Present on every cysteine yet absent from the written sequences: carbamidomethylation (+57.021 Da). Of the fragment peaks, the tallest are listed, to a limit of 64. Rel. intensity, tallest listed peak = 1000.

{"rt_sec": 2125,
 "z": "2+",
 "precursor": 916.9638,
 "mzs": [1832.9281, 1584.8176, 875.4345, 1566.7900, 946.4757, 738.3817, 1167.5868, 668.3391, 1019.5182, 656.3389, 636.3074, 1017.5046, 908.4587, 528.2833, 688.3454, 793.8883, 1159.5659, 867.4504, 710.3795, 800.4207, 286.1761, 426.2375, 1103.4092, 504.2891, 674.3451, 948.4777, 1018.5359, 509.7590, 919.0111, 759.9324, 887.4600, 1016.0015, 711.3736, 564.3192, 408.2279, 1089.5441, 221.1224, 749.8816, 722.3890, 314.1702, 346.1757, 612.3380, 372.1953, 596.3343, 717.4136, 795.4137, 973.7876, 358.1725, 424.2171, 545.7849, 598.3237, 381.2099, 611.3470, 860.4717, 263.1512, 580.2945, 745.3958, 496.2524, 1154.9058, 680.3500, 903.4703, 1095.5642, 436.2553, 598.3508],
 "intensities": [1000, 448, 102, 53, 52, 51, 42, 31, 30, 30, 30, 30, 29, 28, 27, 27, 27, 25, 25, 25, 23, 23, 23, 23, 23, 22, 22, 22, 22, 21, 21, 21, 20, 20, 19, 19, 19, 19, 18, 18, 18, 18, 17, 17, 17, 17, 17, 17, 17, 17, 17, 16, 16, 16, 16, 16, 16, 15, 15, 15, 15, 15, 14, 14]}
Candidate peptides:
  TFPLSQAAAAHAYIESR (confidence 0.99)
Molecular formula: C82H125N23O25 | Calculated monoisotopic mass: 1831.9217 Da | Precursor mass error: -4.7 ppm | Share of listed intensity explained: 69% | Cleavages seen: 8 of 16 | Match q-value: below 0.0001
Peak labels: 346.1757 = b3, 358.1725 = internal SQAA, 426.2375 = internal PLSQ, 528.2833 = b5-18, 580.2945 = y11^2+, 656.3389 = b6-18, 674.3451 = b6, 738.3817 = y6, 745.3958 = b7, 875.4345 = y7, 887.4600 = b9, 908.4587 = parent-17^2+, 946.4757 = y8, 1017.5046 = y9, 1095.5642 = b11, 1159.5659 = y11, 1566.7900 = y15-18, 1584.8176 = y15, 1832.9281 = parent

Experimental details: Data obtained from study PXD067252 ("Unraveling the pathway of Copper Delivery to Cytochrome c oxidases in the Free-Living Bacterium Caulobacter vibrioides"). This sample is of Caulobacter vibrioides NA1000 origin. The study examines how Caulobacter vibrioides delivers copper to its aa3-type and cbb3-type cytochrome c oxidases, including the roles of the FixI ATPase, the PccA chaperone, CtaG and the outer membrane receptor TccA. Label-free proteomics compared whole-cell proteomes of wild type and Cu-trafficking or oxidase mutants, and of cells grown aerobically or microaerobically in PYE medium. Conditions of this sample: strain: NA1000; material: whole cells. Cleavage enzyme: trypsin. The mass spectrometer was timsTOF Pro.